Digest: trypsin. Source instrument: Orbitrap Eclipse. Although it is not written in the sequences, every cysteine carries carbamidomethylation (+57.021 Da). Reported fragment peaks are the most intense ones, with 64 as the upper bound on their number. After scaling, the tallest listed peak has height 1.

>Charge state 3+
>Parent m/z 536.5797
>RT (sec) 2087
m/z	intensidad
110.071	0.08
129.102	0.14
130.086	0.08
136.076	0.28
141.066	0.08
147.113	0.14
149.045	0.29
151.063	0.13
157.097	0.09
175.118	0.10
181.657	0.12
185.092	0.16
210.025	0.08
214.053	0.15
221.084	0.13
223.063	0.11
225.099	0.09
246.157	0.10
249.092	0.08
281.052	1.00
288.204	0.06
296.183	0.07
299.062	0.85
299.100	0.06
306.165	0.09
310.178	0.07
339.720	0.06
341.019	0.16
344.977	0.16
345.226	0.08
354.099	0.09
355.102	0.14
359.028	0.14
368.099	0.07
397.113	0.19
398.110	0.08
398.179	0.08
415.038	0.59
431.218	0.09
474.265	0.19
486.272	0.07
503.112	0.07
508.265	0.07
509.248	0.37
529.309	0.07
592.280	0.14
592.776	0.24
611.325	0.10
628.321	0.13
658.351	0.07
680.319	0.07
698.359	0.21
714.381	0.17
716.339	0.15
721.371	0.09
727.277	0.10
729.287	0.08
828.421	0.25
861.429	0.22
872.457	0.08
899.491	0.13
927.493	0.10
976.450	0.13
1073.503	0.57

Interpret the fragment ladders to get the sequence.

The 3+ precursor at m/z 536.5797 corresponds to a neutral mass of 1606.717 Da.

Beginning at water plus a proton (19.018), read the y ions from the C-terminus:
y1 175.118: +156.100 = R
y2 246.157: +71.039 = A
y3 345.226: +99.069 = V
y4 474.265: +129.039 = E
y5 611.325: +137.060 = H
y6 698.359: +87.034 = S
y7 861.429: +163.070 = Y
y8 976.450: +115.021 = D
y9 1073.503: +97.053 = P
MH+ exceeds the last y ion by 534.22, corresponding to an open gap

Result: {534.22}PDYSHEVAR, incomplete where a mass is shown.

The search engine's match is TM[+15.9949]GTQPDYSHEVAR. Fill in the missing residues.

534.22 Da is TM[+15.9949]GTQ, whose residues add up to 534.211.
Its calculated mass is 1606.705 Da, and the precursor gives 1606.717.

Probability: 90%
Assigned peaks: 175.118: y1, 246.157: y2, 345.226: y3, 474.265: y4, 611.325: y5, 306.165: y5²⁺, 698.359: y6, 861.429: y7, 431.218: y7²⁺, 976.450: y8, 1073.503: y9, 680.319: y12²⁺, 249.092: b2, 592.280: y10-H2O²⁺, 592.776: y10-NH3²⁺, 185.092: b2-CH4SO, 729.287: b7-H2O, 110.071: imm H, 136.076: imm Y